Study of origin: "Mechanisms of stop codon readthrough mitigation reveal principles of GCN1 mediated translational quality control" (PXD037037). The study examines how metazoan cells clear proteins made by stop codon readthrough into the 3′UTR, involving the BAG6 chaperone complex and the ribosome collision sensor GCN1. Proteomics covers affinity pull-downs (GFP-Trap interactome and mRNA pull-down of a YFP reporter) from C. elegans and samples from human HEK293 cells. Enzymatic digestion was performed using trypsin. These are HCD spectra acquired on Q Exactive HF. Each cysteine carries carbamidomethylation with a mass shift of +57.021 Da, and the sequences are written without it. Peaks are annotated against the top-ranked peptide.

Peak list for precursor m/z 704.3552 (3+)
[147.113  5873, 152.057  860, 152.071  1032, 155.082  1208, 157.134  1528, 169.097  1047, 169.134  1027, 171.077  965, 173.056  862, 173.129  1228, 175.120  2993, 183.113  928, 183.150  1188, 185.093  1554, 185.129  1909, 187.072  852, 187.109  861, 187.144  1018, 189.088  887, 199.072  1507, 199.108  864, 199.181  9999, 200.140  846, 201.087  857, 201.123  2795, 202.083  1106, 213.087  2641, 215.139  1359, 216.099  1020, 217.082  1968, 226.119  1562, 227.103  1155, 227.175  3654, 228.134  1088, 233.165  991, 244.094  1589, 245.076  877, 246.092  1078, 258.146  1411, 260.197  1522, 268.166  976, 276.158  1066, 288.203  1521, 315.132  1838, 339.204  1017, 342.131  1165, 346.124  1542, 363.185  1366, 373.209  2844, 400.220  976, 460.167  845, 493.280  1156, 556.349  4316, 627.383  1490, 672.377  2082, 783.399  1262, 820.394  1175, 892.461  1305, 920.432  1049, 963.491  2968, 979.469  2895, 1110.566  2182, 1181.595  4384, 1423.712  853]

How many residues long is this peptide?
Number of residues: 18.

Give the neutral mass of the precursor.
2110.044 Da, i.e. (m/z − 1.00728) × 3.

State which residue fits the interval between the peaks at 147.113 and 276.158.
The two peaks differ by 129.045; this matches glutamate (E), residue mass 129.043.

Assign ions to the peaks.
y1 147.113
y3 2+ 187.109
a2 199.181
b2 227.175
y2-H2O 258.146
y2 276.158
internal SEE 346.124
y3 373.209
internal NSEE 460.167
y6 672.377
y7-NH3 783.399
y14 2+ 820.394
y8 963.491
y9 1110.566
y10 1181.595
y12 1423.712

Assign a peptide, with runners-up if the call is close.
LIMNSEEIAFYQGNKPEK
Conf.: high